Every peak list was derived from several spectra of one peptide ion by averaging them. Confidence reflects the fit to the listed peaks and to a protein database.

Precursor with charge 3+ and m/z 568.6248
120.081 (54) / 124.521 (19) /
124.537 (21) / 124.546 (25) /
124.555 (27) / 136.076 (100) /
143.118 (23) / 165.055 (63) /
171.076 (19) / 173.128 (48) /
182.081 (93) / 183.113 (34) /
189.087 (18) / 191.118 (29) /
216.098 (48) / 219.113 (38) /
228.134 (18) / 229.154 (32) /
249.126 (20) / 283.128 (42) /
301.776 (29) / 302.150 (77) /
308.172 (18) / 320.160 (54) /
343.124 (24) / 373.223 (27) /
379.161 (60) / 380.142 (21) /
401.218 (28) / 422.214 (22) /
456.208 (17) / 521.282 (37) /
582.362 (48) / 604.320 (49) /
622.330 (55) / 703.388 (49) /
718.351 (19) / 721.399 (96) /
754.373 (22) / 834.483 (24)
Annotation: immonium Y = 136.076, a2 = 143.118, y1 = 182.081, int(NT) = 216.098, int(IN) = 228.134, y2 = 283.128, b3 = 308.172, y3-18 = 379.161, y3-17 = 380.142, b4 = 422.214, b5 = 521.282, b6-18 = 604.320, b6 = 622.330, b7-18 = 703.388, b7 = 721.399, b8 = 834.483
Sequences that fit:
1. LGHNVTVISESGINTY: 0.99
Chemical formula: C74H118N20O26 | Explained intensity: 49% | Bond coverage: 8 of 15 | Protein match: Tryptophan biosynthesis protein TrpCF (trpC, P00909) | Protein positions: 206-221 | Stretches of unproven order: L1-H3, S9-N14

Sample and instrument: Derived from Escherichia coli. Ion dissociation was performed by HCD.